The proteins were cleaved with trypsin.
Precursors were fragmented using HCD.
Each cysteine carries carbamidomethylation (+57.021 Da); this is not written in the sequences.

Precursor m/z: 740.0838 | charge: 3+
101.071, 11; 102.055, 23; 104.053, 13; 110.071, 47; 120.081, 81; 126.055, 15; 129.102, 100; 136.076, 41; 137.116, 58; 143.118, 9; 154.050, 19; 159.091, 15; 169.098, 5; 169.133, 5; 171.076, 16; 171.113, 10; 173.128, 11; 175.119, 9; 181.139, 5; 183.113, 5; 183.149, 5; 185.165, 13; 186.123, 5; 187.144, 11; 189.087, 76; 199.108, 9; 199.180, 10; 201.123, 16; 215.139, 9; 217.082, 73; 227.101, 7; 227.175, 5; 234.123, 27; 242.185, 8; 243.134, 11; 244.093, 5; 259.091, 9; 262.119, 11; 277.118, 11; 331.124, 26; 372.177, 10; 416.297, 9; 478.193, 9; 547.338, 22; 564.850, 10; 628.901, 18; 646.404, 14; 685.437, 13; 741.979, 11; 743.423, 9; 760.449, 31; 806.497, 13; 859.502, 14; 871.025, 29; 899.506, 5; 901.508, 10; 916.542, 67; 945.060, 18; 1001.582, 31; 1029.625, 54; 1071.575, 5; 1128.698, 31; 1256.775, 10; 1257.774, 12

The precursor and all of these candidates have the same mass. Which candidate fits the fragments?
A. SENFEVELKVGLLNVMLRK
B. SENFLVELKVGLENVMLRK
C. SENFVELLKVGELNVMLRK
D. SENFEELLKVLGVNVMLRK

D.

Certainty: secure, 99%
Assigned peaks:
102.055  E immonium
104.053  M immonium
120.081  F immonium
129.102  y1-18
143.118  internal LG-28
171.113  internal LG
189.087  a2
199.180  internal LL-28
215.139  internal EL-28
217.082  b2
227.175  internal LL
234.123  internal NF-28
242.185  internal LK
243.134  internal EL
244.093  internal EN
259.091  internal EE
262.119  internal NF
277.118  internal FE
331.124  b3
372.177  internal EEL
416.297  y3
478.193  b4
547.338  y4
564.850  y10(2+)
628.901  y11(2+)
646.404  y5
685.437  y12(2+)
741.979  y13(2+)
743.423  y6-17
760.449  y6
806.497  y14(2+)
871.025  y15(2+)
899.506  y8-17
916.542  y8
1001.582  y17(2+)
1029.625  y9
1128.698  y10
1256.775  y11
1257.774  y11 iso1